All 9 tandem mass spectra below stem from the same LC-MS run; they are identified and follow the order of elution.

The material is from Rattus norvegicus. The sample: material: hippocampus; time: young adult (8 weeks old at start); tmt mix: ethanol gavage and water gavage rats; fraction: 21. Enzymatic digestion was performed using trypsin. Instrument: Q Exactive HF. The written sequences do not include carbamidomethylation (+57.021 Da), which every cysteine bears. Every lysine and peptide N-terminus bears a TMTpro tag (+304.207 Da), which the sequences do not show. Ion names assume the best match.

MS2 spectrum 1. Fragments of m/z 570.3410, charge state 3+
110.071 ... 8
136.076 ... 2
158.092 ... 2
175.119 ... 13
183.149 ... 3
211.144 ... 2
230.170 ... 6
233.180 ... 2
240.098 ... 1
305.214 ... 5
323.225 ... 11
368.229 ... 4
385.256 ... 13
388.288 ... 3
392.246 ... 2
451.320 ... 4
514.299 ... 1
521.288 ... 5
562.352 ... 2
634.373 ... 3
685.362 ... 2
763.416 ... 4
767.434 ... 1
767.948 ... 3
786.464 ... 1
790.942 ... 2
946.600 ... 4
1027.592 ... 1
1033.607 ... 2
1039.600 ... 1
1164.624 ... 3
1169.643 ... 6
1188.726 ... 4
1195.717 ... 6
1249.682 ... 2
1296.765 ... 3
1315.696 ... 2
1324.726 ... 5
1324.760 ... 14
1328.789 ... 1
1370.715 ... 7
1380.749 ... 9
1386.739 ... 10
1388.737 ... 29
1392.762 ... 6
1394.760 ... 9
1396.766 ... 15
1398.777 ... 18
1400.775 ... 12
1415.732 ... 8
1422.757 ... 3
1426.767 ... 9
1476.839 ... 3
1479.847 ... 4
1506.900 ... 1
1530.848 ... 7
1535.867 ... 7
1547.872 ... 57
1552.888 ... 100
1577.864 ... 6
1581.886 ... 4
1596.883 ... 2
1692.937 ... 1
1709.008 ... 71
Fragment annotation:
* 158.092 = y1-NH3
* 175.119 = y1
* 305.214 = cleaved tag
* 368.229 = y3-NH3
* 385.256 = y3
* 392.246 = b1
* 514.299 = y4
* 521.288 = b2
* 634.373 = b3
* 763.416 = b4
* 767.948 = b8++
* 946.600 = y5
* 1188.726 = y7
* 1195.717 = b5
* 1296.765 = a6
* 1324.760 = b6
* 1709.008 = p
Best hit: SELEKEPLR (fairly high, 90%)

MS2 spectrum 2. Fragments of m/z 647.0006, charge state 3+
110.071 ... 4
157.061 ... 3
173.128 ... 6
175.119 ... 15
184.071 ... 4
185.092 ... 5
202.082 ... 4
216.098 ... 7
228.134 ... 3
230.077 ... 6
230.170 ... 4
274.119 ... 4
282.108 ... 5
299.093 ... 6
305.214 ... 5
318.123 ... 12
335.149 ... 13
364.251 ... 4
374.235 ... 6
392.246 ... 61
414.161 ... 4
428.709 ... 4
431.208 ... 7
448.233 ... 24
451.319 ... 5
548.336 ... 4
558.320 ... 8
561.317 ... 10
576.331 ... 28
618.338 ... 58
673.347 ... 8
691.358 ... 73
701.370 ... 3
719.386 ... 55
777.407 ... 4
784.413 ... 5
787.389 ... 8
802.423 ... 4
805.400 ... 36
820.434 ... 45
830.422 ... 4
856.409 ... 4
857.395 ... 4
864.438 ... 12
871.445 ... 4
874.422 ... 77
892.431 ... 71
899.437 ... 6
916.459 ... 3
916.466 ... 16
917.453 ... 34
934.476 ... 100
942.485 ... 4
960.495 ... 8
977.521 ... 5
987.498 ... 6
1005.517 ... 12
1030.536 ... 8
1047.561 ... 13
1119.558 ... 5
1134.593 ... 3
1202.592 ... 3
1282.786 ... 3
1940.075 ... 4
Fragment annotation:
* 175.119 = y1
* 184.071 = int NS-H2O
* 185.092 = int PS
* 202.082 = int NS
* 216.098 = int NT
* 228.134 = int LN
* 230.077 = int DN
* 274.119 = int IC
* 305.214 = cleaved tag
* 318.123 = y2-NH3
* 335.149 = y2
* 364.251 = a1
* 392.246 = b1
* 414.161 = int PSDN
* 431.208 = y3-NH3
* 448.233 = y3
* 548.336 = a3
* 558.320 = b3-H2O
* 561.317 = y4
* 576.331 = b3
* 618.338 = y5
* 673.347 = b4-H2O
* 691.358 = b4
* 701.370 = y6-H2O
* 719.386 = y6
* 777.407 = a5
* 787.389 = b5-H2O
* 802.423 = y7-H2O
* 805.400 = b5
* 820.434 = y7
* 864.438 = a6
* 874.422 = b6-H2O
* 892.431 = b6
* 916.466 = y8-H2O
* 917.453 = y8-NH3
* 934.476 = y8
* 977.521 = a7
* 987.498 = b7-H2O
* 1005.517 = b7
* 1030.536 = y9-NH3
* 1047.561 = y9
* 1119.558 = b8
* 1134.593 = y10
* 1202.592 = b9-H2O
Best hit: SPSDNSLNTTGIICR (high, 99%)

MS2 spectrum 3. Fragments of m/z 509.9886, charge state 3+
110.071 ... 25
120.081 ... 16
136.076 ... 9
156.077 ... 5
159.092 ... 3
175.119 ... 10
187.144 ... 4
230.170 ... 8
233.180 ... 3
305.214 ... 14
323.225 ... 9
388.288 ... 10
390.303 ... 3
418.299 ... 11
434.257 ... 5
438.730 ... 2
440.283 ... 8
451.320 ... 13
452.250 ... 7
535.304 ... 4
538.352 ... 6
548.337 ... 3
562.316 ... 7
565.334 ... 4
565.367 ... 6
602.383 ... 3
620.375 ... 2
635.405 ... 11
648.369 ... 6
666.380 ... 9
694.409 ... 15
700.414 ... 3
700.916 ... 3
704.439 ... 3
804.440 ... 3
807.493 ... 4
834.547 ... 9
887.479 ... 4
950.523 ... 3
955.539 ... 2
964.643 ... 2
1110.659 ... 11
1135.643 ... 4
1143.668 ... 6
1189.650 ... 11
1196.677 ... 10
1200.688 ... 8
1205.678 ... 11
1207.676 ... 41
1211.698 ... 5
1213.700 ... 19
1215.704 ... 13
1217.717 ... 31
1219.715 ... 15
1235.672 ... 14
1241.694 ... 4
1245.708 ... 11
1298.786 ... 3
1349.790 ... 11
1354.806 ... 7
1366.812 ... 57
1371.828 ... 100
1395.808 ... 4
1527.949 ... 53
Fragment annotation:
* 120.081 = immonium F
* 175.119 = y1
* 305.214 = cleaved tag
* 390.303 = a1
* 418.299 = b1
* 565.367 = b2
* 694.409 = b3
* 704.439 = y3-NH3
* 807.493 = b4
* 834.547 = y4
* 1110.659 = y6
* 1527.949 = p
Best hit: IFELNKR (fairly high, 90%)

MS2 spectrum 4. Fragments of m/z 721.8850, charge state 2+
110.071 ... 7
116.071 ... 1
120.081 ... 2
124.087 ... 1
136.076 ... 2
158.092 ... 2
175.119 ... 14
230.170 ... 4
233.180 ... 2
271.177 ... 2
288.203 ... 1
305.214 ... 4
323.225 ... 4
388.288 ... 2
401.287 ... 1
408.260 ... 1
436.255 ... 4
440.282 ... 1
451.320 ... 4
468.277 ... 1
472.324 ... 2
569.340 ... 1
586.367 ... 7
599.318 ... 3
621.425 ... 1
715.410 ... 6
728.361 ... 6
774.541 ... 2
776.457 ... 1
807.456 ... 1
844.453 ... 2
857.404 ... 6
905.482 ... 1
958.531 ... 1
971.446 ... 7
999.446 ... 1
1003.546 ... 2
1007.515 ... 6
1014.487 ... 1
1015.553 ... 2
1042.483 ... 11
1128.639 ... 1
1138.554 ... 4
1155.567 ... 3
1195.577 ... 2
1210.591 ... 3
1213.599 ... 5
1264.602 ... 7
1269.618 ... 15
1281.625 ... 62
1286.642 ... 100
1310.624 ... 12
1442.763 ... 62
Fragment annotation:
* 136.076 = immonium Y
* 158.092 = y1-NH3
* 175.119 = y1
* 271.177 = y2-NH3
* 288.203 = y2
* 305.214 = cleaved tag
* 401.287 = y3
* 408.260 = a1
* 436.255 = b1
* 472.324 = y4
* 569.340 = y5-NH3
* 586.367 = y5
* 599.318 = b2
* 715.410 = y6
* 728.361 = b3
* 844.453 = y7
* 857.404 = b4
* 971.446 = b5
* 1007.515 = y8
* 1014.487 = a6
* 1042.483 = b6
* 1155.567 = b7
* 1442.763 = p
Best hit: MYEENALLR (high, 99%)

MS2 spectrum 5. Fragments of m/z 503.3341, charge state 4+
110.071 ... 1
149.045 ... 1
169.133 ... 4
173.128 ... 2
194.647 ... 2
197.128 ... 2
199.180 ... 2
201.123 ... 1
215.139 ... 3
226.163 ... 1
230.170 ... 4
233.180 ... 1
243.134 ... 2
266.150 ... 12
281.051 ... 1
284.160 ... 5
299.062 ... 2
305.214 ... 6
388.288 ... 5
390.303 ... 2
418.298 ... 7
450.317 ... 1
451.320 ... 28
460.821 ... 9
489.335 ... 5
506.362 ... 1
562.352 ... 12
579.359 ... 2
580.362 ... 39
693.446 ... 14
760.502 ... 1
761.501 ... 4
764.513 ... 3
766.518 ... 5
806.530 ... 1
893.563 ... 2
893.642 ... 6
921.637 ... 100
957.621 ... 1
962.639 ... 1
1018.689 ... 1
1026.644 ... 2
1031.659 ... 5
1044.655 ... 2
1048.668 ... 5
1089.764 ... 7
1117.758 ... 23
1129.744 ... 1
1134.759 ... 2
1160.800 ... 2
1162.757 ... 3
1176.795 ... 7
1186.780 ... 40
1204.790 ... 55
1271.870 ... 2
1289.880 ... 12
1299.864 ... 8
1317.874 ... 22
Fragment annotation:
* 169.133 = int PV-CO
* 173.128 = int SL-CO
* 197.128 = int PV
* 201.123 = int SL
* 215.139 = int LE-CO
* 226.163 = y1++
* 243.134 = int LE
* 266.150 = int PVS-H2O
* 284.160 = int PVS
* 305.214 = cleaved tag
* 390.303 = a1
* 418.298 = b1
* 451.320 = y1
* 489.335 = b2
* 562.352 = y2-H2O
* 580.362 = y2
* 693.446 = y3
* 761.501 = y8++
* 806.530 = y4
* 893.563 = y5
* 893.642 = a3
* 921.637 = b3
* 1018.689 = b4
* 1089.764 = a5
* 1117.758 = b5
* 1176.795 = a6
* 1186.780 = b6-H2O
* 1204.790 = b6
* 1289.880 = a7
* 1299.864 = b7-H2O
* 1317.874 = b7
Best hit: IAKPVSLLEK (high, 99%)

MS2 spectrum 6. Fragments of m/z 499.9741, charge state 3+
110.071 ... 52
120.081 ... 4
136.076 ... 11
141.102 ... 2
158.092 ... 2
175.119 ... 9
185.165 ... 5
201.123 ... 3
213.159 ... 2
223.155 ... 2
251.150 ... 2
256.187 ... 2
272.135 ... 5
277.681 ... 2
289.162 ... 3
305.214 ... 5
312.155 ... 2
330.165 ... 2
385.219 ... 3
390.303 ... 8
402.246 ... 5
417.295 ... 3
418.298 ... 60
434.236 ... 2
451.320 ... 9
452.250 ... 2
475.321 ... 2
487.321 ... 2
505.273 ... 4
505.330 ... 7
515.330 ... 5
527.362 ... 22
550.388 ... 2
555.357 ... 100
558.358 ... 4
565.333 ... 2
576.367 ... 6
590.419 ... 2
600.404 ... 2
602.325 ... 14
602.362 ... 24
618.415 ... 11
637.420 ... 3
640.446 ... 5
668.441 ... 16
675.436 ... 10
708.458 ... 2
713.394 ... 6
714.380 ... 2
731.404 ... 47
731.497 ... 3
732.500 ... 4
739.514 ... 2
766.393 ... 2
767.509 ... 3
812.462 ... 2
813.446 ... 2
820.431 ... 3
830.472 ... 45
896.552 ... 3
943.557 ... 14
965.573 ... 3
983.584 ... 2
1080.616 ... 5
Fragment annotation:
* 110.071 = immonium H
* 158.092 = y1-NH3
* 175.119 = y1
* 185.165 = int LV-CO
* 201.123 = int SL
* 213.159 = int LV
* 223.155 = int HL-CO
* 251.150 = int HL
* 272.135 = y2-NH3
* 289.162 = y2
* 305.214 = cleaved tag
* 312.155 = int ESL-H2O
* 330.165 = int ESL
* 385.219 = y3-NH3
* 390.303 = a1
* 402.246 = y3
* 418.298 = b1
* 515.330 = y4
* 527.362 = a2
* 555.357 = b2
* 602.362 = y5
* 640.446 = a3
* 668.441 = b3
* 713.394 = y6-H2O
* 714.380 = y6-NH3
* 731.404 = y6
* 739.514 = a4
* 767.509 = b4
* 812.462 = y7-H2O
* 813.446 = y7-NH3
* 830.472 = y7
* 896.552 = b5
* 943.557 = y8
* 965.573 = b6-H2O
* 983.584 = b6
* 1080.616 = y9
Best hit: LHLVESLLNR (high, 99%)

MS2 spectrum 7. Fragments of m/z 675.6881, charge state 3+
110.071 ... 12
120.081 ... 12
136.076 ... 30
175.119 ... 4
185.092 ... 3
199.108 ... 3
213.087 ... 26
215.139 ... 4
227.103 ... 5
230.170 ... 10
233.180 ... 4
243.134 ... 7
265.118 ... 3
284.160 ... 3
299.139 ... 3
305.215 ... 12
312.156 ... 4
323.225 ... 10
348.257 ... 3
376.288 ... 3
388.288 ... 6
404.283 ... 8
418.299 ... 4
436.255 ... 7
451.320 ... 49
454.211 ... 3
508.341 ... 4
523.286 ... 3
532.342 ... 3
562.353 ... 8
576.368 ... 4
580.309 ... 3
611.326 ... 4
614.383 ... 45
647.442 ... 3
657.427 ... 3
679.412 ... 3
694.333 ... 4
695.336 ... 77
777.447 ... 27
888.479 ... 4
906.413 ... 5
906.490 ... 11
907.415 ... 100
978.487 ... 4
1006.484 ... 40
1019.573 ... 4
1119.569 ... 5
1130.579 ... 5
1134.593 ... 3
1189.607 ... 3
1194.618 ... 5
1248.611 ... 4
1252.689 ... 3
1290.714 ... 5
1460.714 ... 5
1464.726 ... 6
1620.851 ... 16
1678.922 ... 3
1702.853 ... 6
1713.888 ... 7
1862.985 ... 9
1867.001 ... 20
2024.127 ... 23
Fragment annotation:
* 136.076 = immonium Y
* 185.092 = int DP-CO
* 213.087 = int DP
* 215.139 = int LE-CO
* 243.134 = int LE
* 305.215 = cleaved tag
* 312.156 = int PDV
* 436.255 = b1
* 451.320 = y1
* 523.286 = b2
* 580.309 = b3
* 614.383 = y2
* 695.336 = b4
* 777.447 = y3
* 888.479 = y4-H2O
* 906.490 = y4
* 907.415 = b6
* 978.487 = a7
* 1006.484 = b7
* 1019.573 = y5
* 1119.569 = b8
* 1248.611 = b9
Best hit: MSGDPDVLEYYK (high, 99%)

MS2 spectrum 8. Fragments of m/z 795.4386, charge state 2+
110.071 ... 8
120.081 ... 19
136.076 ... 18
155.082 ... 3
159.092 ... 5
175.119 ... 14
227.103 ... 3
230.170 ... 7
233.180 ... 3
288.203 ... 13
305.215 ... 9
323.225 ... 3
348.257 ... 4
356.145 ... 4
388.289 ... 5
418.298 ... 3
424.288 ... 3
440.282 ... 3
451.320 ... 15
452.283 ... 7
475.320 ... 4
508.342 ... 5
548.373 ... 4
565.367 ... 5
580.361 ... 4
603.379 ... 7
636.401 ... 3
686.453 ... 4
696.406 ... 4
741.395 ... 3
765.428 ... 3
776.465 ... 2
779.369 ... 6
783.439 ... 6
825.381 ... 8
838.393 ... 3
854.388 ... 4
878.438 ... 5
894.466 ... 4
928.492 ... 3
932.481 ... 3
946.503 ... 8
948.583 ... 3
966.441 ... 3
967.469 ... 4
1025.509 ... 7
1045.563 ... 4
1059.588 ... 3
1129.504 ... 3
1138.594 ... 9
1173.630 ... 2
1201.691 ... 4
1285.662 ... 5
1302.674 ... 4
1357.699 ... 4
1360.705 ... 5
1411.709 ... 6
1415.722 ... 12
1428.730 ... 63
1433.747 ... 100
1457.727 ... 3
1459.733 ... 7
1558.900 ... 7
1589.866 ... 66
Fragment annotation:
* 120.081 = immonium F
* 136.076 = immonium Y
* 175.119 = y1
* 288.203 = y2
* 305.215 = cleaved tag
* 424.288 = a1
* 452.283 = b1
* 565.367 = b2
* 696.406 = b3
* 765.428 = b4-H2O
* 783.439 = b4
* 894.466 = y7
* 928.492 = b5-H2O
* 946.503 = b5
* 1025.509 = y8
* 1059.588 = b6
* 1138.594 = y9
* 1173.630 = b7
* 1302.674 = b8
* 1589.866 = p
Best hit: FLMSYLNEIR (high, 99%)

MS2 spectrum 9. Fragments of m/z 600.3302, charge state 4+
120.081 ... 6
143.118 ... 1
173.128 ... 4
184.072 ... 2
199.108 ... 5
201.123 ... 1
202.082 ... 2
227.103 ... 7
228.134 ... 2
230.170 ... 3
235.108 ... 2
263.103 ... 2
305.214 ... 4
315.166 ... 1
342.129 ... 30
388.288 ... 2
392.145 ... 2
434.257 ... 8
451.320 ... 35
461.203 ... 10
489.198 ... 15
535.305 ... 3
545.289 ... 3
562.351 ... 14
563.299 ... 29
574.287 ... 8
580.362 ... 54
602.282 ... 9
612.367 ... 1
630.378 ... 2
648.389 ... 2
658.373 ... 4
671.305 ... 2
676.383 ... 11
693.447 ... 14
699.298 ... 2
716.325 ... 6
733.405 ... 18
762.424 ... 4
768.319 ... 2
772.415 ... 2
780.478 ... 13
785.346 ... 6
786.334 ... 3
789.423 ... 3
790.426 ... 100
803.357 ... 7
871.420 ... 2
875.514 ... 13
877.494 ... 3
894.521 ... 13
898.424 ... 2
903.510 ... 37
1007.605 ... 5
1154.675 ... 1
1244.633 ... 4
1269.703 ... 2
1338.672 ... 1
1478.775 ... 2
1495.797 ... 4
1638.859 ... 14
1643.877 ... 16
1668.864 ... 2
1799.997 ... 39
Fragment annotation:
* 120.081 = immonium F
* 173.128 = int SL-CO
* 184.072 = int NS-H2O
* 199.108 = int PE-CO
* 201.123 = int SL
* 202.082 = int NS
* 227.103 = int PE
* 228.134 = int LN
* 235.108 = int DF-CO
* 263.103 = int DF
* 305.214 = cleaved tag
* 315.166 = int LNS
* 342.129 = int PED
* 392.145 = int EDF
* 434.257 = b1
* 451.320 = y1
* 489.198 = int PEDF
* 535.305 = a2
* 545.289 = b2-H2O
* 562.351 = y2-H2O
* 563.299 = b2
* 580.362 = y2
* 602.282 = int PEDFL
* 648.389 = a3
* 658.373 = b3-H2O
* 676.383 = b3
* 693.447 = y3
* 716.325 = int PEDFLN
* 733.405 = b4
* 772.415 = b5-H2O
* 780.478 = y4
* 790.426 = b5
* 875.514 = a6
* 877.494 = y5-NH3
* 894.521 = y5
* 903.510 = b6
* 1007.605 = y6
* 1154.675 = y7
* 1244.633 = b9
* 1269.703 = y8
* 1478.775 = y10-NH3
* 1495.797 = y10
Best hit: EELGGLPEDFLNSLEK (high, 99%)